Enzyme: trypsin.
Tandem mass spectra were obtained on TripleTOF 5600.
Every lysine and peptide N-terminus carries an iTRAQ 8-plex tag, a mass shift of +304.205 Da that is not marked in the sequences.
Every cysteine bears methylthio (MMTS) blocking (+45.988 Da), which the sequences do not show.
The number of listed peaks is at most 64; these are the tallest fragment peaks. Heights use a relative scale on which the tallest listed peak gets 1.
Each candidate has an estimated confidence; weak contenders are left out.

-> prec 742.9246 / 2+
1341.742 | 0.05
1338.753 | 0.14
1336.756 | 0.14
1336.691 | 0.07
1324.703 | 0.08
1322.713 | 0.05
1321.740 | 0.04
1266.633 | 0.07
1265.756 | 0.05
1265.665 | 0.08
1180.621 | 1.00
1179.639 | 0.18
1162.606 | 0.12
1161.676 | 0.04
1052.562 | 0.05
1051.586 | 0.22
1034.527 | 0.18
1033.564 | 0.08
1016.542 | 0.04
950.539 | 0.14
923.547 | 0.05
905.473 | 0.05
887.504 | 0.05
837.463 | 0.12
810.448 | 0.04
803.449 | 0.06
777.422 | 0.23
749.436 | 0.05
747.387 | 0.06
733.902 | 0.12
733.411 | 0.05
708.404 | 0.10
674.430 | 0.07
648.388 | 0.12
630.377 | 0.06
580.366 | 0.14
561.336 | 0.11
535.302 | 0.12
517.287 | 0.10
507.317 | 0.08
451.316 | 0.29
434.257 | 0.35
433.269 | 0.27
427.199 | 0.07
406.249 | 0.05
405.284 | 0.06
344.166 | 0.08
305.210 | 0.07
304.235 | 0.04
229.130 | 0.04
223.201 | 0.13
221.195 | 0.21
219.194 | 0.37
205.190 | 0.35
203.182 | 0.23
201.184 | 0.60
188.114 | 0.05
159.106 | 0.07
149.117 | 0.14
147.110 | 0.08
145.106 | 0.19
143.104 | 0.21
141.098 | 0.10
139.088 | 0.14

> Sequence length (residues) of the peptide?
Its length is 7 residues.

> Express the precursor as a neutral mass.
That works out to 1483.835 Da: (m/z − 1.00728) × 2.

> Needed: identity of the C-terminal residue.
K, lysine.

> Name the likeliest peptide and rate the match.
ETIEQEK
Reliability: 99%
Alternative assignments: none in contention

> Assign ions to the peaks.
y1 +K at 451.316; y2 +E at 580.366; y4 +EQ at 837.463; y5 +I at 950.539; y6 +T at 1051.586; b1 +E at 434.257; b2 +T at 535.302; b3 +I at 648.388; b4 +E at 777.422; b5 +Q at 905.473; b6 +E at 1034.527; y6-H2O at 1033.564; b2-H2O at 517.287; b3-H2O at 630.377; a2 at 507.317; a4 at 749.436; intact tag at 305.210

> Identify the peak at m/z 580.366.
m/z 580.366 is y2: the last 2 residues (EK), charge 1+.

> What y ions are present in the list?
y1, y2, y4, y5 and y6.

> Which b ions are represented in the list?
b1, b2, b3, b4, b5 and b6.

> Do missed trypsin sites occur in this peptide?
Missed sites: 0.